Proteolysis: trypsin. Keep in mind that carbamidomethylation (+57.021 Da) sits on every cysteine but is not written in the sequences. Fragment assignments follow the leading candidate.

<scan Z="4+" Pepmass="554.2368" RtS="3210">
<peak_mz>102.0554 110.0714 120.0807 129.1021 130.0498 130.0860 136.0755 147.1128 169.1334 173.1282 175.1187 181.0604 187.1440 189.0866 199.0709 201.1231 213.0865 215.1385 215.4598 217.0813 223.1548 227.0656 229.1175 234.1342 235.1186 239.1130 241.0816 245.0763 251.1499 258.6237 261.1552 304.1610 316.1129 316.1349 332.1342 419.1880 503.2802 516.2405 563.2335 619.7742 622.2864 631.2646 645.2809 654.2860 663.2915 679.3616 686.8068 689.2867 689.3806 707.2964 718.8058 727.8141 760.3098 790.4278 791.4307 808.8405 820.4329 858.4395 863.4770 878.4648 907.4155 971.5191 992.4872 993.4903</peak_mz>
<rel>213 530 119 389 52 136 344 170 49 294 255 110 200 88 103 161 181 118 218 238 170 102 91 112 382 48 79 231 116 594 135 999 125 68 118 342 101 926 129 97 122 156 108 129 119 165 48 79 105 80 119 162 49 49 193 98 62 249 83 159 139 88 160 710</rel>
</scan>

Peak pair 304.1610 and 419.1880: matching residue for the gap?
The difference is 115.0270, which corresponds to aspartate (D), residue mass 115.0269.

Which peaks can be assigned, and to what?
imm(E) at 102.0554, imm(H) at 110.0714, int IS-CO at 173.1282, y1+ at 175.1187, int SE-CO at 189.0866, int SE-H2O at 199.0709, int IS at 201.1231, int PD at 213.0865, int SE at 217.0813, int ED-H2O at 227.0656, int DI at 229.1175, b2+ at 235.1186, int ED at 245.0763, y4++ at 258.6237, y2+ at 304.1610, y5++ at 316.1349, b3-H2O+ at 332.1342, y3+ at 419.1880, y4+ at 516.2405, b9++ at 563.2335, b10++ at 619.7742, y5+ at 631.2646, b11-H2O++ at 654.2860, b11++ at 663.2915, b6-H2O+ at 689.2867, b6+ at 707.2964, b12-H2O++ at 718.8058, b12++ at 727.8141, y6+ at 760.3098

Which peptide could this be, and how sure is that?
HPDIEDM[Oxidation]RDISEEDPDER [firm]

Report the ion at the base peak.
What appears at m/z 304.1610 is y2+, namely the last 2 residues (ER), charge 1+.